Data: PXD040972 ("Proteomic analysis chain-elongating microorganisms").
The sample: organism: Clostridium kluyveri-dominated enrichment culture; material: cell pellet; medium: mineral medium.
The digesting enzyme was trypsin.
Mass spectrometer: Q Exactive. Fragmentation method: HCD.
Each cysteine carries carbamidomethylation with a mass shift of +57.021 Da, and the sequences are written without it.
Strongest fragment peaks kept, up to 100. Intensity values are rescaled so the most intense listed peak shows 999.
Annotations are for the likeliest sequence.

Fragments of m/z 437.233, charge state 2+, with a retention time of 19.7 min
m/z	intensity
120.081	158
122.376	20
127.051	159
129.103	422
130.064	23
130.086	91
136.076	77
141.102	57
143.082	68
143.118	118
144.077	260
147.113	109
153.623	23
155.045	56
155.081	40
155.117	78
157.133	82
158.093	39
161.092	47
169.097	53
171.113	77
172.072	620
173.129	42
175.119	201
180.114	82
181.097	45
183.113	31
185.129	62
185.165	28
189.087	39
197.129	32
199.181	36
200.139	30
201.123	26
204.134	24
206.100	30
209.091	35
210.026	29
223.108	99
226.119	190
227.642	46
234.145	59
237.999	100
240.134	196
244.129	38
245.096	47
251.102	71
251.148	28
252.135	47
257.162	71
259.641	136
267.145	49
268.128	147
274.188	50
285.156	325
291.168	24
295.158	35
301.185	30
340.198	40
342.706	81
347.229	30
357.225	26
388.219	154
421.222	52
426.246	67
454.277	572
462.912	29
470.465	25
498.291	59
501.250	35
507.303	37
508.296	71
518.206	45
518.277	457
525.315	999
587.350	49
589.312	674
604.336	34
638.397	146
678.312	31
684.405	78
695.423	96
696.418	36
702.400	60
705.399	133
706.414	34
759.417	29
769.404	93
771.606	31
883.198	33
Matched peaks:
- y1, 175.119
- y2, 274.188
- y3, 421.222
- y4, 518.277
- y4^2+, 259.641
- y5, 589.312
- y5^2+, 295.158
- y6, 702.400
- y7, 759.417
- b2, 172.072
- b3, 285.156
- y1-NH3, 158.093
- y3-CH4SO, 357.225
- y4-CH4SO, 454.277
- y4-NH3, 501.250
- y4-CH4SO^2+, 227.642
- y5-CH4SO, 525.315
- y6-CH4SO, 638.397
- y7-CH4SO, 695.423
- b2-NH3, 155.045
- b3-H2O, 267.145
- b3-NH3, 268.128
- a2, 144.077
- a3, 257.162
Candidate: NGIAPM(ox)VR, probability 99%
Chemical formula: C36H64N12O11S; Theoretical neutral mass: 872.4538 Da; Share of listed intensity explained: 54%; Bond coverage: 7 of 7; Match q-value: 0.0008; Precursor neutral mass: 872.451 Da; Residues whose order the peaks leave open: none